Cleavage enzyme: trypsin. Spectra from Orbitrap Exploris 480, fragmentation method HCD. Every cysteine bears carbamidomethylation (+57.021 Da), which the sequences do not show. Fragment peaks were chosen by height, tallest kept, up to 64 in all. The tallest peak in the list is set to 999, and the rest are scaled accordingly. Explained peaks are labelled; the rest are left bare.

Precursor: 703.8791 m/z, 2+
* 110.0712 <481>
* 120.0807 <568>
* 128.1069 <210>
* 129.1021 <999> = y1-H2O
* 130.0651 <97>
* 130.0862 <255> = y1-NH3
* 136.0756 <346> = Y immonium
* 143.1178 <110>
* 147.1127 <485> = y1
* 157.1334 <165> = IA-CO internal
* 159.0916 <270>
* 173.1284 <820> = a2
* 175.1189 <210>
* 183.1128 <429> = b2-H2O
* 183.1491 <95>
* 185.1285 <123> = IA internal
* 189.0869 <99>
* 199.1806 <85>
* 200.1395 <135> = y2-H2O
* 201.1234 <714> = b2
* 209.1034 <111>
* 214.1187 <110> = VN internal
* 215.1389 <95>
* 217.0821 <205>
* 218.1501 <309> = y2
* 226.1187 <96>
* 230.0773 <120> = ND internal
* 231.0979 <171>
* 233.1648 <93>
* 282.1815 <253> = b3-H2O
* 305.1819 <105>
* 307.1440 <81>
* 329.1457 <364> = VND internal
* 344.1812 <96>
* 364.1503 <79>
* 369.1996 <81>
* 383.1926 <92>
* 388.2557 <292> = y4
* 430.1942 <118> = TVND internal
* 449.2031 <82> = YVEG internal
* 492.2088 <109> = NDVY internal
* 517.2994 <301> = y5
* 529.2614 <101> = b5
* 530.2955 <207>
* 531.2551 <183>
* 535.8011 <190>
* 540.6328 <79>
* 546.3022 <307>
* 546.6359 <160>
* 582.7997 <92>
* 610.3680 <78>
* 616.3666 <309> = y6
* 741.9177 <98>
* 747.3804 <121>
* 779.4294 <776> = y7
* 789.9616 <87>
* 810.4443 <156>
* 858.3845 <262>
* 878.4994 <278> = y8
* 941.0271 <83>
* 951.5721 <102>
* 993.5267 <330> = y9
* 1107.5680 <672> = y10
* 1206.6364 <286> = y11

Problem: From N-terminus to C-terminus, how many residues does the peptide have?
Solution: It has 13 residues.

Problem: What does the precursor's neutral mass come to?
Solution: 1405.744 Da, found by subtracting 1.00728 from the m/z and multiplying the difference by 2.

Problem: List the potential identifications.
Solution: VTVNDVYVEGIAK (firm)

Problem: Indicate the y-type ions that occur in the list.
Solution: y1, y2, y4, y5, y6, y7, y8, y9, y10 and y11.

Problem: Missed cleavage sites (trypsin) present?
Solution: None present.

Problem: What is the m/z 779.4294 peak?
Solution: That peak, m/z 779.4294, is y7: the last 7 residues (YVEGIAK), charge 1+.